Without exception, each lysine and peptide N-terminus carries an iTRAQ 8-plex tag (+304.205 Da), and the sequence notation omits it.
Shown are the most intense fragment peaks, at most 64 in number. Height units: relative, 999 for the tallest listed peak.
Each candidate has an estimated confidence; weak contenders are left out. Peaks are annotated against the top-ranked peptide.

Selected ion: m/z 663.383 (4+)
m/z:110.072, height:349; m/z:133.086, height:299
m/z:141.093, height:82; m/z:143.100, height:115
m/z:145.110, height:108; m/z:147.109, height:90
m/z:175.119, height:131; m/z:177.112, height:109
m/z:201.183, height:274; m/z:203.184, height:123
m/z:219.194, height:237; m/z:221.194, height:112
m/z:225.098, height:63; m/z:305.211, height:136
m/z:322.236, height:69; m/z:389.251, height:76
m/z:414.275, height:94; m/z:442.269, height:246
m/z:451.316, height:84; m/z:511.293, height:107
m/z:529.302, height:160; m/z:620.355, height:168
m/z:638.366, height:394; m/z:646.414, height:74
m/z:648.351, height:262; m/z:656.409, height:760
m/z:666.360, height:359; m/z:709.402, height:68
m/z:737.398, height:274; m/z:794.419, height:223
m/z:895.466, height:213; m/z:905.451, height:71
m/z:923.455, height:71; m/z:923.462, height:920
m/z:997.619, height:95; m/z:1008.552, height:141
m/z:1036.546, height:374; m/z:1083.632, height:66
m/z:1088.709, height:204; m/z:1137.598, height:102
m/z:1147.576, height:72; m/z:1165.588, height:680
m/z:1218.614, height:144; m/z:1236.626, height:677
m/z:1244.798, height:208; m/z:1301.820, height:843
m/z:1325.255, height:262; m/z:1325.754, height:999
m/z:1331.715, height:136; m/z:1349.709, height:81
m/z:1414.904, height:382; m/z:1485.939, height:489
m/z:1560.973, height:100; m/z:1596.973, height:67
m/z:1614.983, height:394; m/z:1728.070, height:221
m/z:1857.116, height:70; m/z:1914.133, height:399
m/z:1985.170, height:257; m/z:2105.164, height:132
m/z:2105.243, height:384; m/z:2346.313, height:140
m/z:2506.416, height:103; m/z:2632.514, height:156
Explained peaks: Imm-H at 110.072; y1 at 175.119; int SH at 225.098; whole tag at 305.211; y3 at 389.251; a1 at 414.275; b1 at 442.269; b2-H2O at 511.293; b2 at 529.302; a3 at 638.366; int GGVK at 646.414; b3-H2O at 648.351; y6 at 656.409; b3 at 666.360; a4 at 709.402; b4 at 737.398; b5 at 794.419; a6 at 895.466; b6-H2O at 905.451; b6 at 923.462; a7 at 1008.552; b7 at 1036.546; y7 at 1088.709; a8 at 1137.598; b8-H2O at 1147.576; b8 at 1165.588; b9-H2O at 1218.614; b9 at 1236.626; y9 at 1244.798; y10 at 1301.820; b10 at 1349.709; y11 at 1414.904; y12 at 1485.939; y13-H2O at 1596.973; y13 at 1614.983; y14 at 1728.070; y15 at 1857.116; y16 at 1914.133; y17 at 1985.170
Candidate: HSHAGELEALGGVKPAVLTR (confidence 0.99)
Modifications: only the fixed ones
Monoisotopic mass: 2649.5176 Da
Bonds covered: 15 of 19
Protein match: Band 3 anion transport protein (SLC4A1, P02730)
Position in protein: 161-180
Taxon: Homo sapiens
Neutral mass: 2649.503 Da
Order taken from the database: G12-V13, P15-V17, L18-T19

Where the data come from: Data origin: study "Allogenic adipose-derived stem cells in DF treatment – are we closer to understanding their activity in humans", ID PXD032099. Sample species: Homo sapiens. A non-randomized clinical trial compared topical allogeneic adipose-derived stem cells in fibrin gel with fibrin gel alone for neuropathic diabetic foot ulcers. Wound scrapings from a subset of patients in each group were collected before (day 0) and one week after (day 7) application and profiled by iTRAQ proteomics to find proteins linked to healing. Sample conditions: material: wound scraping; clinical group: neuropathic diabetic foot ulcer. Digestion enzyme: trypsin. Instrument | Q Exactive. Charge deconvolution was applied to those fragments whose charge was readable.